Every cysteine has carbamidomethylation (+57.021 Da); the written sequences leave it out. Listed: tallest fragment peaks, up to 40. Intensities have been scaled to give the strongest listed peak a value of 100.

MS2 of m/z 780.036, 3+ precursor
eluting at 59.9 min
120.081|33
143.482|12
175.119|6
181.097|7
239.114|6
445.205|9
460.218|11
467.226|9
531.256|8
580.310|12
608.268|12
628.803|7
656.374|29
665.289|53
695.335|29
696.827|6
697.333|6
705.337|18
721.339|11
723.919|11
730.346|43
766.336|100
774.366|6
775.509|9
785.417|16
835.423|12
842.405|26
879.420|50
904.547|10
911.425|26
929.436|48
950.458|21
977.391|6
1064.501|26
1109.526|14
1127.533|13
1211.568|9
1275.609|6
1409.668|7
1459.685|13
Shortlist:
1. HTDILDFSPTFNAITGYN(-17.03)GSGK: likely, 70%
Explained peaks: y8 at 766.336 | y7 at 665.289 | y9 at 879.420 | b8 at 929.436 | b13 2+ at 730.346 | imm(F) at 120.081 | b6 at 695.335 | y11 at 1064.501 | b7 at 842.405 | b8-H2O at 911.425 | y10 at 950.458 | y14 2+ at 705.337 | b10-H2O at 1109.526 | b10 at 1127.533 | b13 at 1459.685 | y6 at 608.268 | b5 at 580.310 | internal PTFN at 460.218 | b13-H2O 2+ at 721.339 | b4 at 467.226 | y5 at 445.205 | y12 at 1211.568 | internal PTFNA at 531.256 | y14 at 1409.668 | b11-H2O 2+ at 628.803 | b2 at 239.114 | prec-NH3 3+ at 774.366 | y14-NH3 2+ M+1 at 697.333 | y14-NH3 2+ at 696.827

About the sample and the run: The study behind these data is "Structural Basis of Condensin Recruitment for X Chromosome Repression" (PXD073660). The sample was obtained from Caenorhabditis elegans. Recorded for this sample: treatment: BS3 cross-linking; dose: 0.5 mM BS3; extract: in-gel trypsin digest of cross-linked bands. Enzyme used for proteolysis: trypsin. What were the spectra measured on? Orbitrap Ascend.